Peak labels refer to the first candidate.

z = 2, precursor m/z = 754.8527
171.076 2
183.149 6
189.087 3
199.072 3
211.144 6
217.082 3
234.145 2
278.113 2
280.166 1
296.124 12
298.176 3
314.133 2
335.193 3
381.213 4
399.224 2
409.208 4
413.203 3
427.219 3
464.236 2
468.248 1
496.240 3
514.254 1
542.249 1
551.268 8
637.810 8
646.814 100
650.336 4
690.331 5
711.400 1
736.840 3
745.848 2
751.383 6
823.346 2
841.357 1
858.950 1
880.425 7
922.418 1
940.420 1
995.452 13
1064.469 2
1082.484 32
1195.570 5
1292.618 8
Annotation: y2 +SK (234.145); y3 +T (335.193); y4 +E (464.236); y5 +S (551.268); y6 +V (650.336); y7 +T (751.383); y8 +E (880.425); y9 +D (995.452); y10 +S (1082.484); y11 +L (1195.570); y12 +P (1292.618); y12^2 (646.814); y13^2 +S (690.331); b2 +ES (217.082); b3 +P (314.133); b4 +L (427.219); b5 +S (514.254); y10-H2O (1064.469); y12-H2O^2 (637.810); b2-H2O (199.072); b3-H2O (296.124); b4-H2O (409.208); b5-H2O (496.240); b8-H2O (841.357); b9-H2O (940.420); a2 (189.087); a4 (399.224); prec-H2O^2 (745.848); internal-PL-CO (183.149); internal-PL (211.144); internal-SPL-H2O (280.166); internal-SPL (298.176); internal-PLSD (413.203); internal-PLSDE (542.249)
Sequence: ESPLSDETVSETSK
ID confidence: firm, 99%
Next best: none close
Modifications: none; Elemental formula: C61H101N15O29; Precursor mass error: +1.2 ppm; Intensity explained: 94%; Taxon: Schizosaccharomyces pombe; Measured neutral mass: 1507.691 Da; Residues whose order the peaks leave open: S13-K14

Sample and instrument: The sample was obtained from Schizosaccharomyces pombe. Conditions of this sample: strain: h- cwf28-TAP::KanMX4; genotype: Cwf28 C-terminally TAP-tagged; material: tandem affinity purification eluate from cells; treatment: bait: Cwf28-TAP; medium: YE + 5S, 32 °C; extract: tandem affinity purification, tryptic digest. The protease used was trypsin. Fragment spectra were generated by HCD and measured on LTQ Orbitrap Elite.